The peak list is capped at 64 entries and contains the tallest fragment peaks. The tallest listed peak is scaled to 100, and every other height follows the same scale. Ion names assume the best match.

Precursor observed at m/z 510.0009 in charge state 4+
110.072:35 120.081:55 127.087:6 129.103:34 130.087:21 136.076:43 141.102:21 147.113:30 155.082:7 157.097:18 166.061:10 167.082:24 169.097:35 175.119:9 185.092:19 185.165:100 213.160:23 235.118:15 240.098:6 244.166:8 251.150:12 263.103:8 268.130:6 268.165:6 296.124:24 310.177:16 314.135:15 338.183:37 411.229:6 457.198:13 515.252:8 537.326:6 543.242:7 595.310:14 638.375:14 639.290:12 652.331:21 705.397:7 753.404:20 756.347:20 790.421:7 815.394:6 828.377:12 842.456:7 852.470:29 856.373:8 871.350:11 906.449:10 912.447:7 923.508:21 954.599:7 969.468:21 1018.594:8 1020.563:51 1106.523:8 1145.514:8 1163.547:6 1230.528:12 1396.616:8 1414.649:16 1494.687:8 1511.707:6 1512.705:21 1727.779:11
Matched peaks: 110.07 [H immonium] | 129.10 [y1-H2O+] | 130.09 [y1-NH3+] | 136.08 [Y immonium] | 147.11 [y1+] | 185.17 [a2+] | 213.16 [b2+] | 296.12 [internal-PSE-H2O] | 310.18 [y2+] | 314.14 [internal-PSE] | 411.23 [y3+] | 543.24 [internal-PHNGH] | 595.31 [y5+] | 652.33 [y6+] | 815.39 [y7+] | 912.45 [y8+] | 969.47 [y9+] | 1106.52 [y10+] | 1163.55 [y11+] | 1414.65 [y13+] | 1494.69 [y14-NH3+] | 1511.71 [y14+] | 1727.78 [y16+]
Ranked matches: {"VLPSEPHNGHGPYGPSTYK": "99%"}
PTMs: none | Elemental formula: C92H133N25O28 | Theoretical neutral mass: 2035.9752 Da | Share of listed intensity explained: 43% | Bonds covered: 14 of 18 | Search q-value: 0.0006 | Stretches of unproven order: V1-L2, S4-E5, H7-N8, P15-S16

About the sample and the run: Species listed for the study: Spodoptera frugiperda and Trichoplusia ni. Conditions of this sample: strain: Sf21; material: cells; extract: tryptic peptides, high pH reversed-phase prefractionated; method: MaxQuant Andromeda peak list, HCD FTMS. Cleavage enzyme: trypsin. Where isotope peaks gave a fragment's charge, it was converted to its singly charged m/z.